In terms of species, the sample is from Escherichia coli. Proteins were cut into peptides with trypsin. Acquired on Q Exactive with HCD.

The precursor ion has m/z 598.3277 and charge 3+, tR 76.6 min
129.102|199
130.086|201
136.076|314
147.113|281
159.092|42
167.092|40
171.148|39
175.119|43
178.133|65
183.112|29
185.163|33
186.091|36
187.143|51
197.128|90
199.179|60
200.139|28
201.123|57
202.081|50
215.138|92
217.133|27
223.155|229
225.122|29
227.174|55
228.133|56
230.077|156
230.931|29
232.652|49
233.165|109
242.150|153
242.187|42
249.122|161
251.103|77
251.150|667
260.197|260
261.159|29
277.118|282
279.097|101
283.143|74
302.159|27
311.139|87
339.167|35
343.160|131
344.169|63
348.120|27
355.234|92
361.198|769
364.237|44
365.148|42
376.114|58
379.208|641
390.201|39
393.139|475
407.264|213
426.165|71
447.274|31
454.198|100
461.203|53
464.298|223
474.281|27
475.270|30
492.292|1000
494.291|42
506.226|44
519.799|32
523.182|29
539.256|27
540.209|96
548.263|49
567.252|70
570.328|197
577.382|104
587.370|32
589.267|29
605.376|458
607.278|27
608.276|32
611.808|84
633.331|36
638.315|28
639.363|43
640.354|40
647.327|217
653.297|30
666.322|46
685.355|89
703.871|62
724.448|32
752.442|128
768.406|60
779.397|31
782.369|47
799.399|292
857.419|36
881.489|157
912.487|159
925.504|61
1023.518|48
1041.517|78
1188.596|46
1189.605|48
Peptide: HLQIIFEINDYFLK
How sure: confident
Could also be: none
Modifications: none
Calculated mass: 1791.9560 Da
Precursor error: +3.0 ppm
Matched intensity: 80%
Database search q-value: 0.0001
Species: Escherichia coli
Measured neutral mass: 1791.961 Da
Stretches of unproven order: H1-L2
Explained peaks: y1-H2O (129.102); y1-NH3 (130.086); immonium Y (136.076); y1 (147.113); int II-CO (199.179); int IN-CO (200.139); int ND-CO (202.081); a2 (223.155); int II (227.174); int IN (228.133); int ND (230.077); int IF-CO (233.165); int LQ (242.150); y2-H2O (242.187); int FE-CO (249.122); int DY-CO (251.103); b2 (251.150); y2 (260.197); int IF (261.159); int FE (277.118); int DY (279.097); int YF-CO (283.143); int YF (311.139); int IND (343.160); int LQI (355.234); b3-H2O (361.198); b3 (379.208); int IFE (390.201); int NDY (393.139); y3 (407.264); int DYF (426.165); a4 (464.298); b4-H2O (474.281); b4-NH3 (475.270); b4 (492.292); int INDY (506.226); int NDYF (540.209); y4 (570.328); a5 (577.382); b5-H2O (587.370); b5 (605.376); y5 (685.355); a6 (724.448); b6 (752.442); y6-NH3 (782.369); y6 (799.399); b7 (881.489); y7 (912.487); y8-H2O (1023.518); y8 (1041.517); y9 (1188.596); y9 isotope (1189.605)